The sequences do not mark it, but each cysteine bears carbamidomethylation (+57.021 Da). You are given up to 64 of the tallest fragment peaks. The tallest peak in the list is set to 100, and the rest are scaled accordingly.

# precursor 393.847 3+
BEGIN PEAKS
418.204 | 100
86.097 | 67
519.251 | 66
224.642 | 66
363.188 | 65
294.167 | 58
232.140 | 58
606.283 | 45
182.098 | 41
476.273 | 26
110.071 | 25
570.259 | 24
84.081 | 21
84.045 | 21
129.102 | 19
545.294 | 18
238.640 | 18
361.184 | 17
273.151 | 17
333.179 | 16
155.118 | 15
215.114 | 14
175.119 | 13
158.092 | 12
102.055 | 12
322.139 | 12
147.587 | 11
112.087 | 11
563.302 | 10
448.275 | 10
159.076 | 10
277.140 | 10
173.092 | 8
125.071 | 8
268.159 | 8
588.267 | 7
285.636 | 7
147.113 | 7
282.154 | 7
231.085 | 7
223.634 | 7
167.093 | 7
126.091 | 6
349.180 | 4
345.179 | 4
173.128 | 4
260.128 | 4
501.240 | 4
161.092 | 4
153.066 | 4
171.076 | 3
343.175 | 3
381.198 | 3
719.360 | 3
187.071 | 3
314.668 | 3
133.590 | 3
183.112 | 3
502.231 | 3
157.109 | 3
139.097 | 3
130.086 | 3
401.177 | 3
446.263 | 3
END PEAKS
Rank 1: RHS(+79.97)LSTGEGR
How sure: 99%
Modifications: phosphorylation on S3 | Molecular formula: C43H75N18O19P | Explained intensity: 71% | Bonds covered: 8 of 9 | Neutral mass: 1178.519 Da
Peak annotations: 84.045 E-H2O immonium, 86.097 L/I immonium, 102.055 E immonium, 110.071 H immonium, 112.087 R-NH3 immonium, 147.587 b2++, 157.109 y1-H2O+, 158.092 y1-NH3+, 159.076 int(TG), 175.119 y1+, 182.098 b3-H3PO4++, 187.071 int(GE), 215.114 y2-NH3+, 231.085 b3++, 232.140 y2+, 238.640 b4-H3PO4++, 260.128 y5++, 277.140 b2-NH3+, 282.154 b5-H3PO4++, 294.167 b2+, 322.139 b5-H2O++, 343.175 y3-H2O+, 361.184 y3+, 363.188 b3-H3PO4+, 401.177 y4-NH3+, 418.204 y4+, 476.273 b4-H3PO4+, 501.240 y5-H2O+, 519.251 y5+, 563.302 b5-H3PO4+, 588.267 y6-H2O+, 606.283 y6+, 719.360 y7+

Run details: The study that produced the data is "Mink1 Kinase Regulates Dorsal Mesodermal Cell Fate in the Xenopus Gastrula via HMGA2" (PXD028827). Organism(s): Xenopus tropicalis. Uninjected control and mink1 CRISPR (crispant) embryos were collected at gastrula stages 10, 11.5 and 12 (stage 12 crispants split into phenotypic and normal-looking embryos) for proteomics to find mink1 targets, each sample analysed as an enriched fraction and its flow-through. Recorded for this sample: material: whole embryo lysate, soluble fraction; genotype: mink1 crispant; treatment: Cas9 with mink1 sgRNA injection; time: stage 12. For these measurements the instrument was LTQ Orbitrap Elite.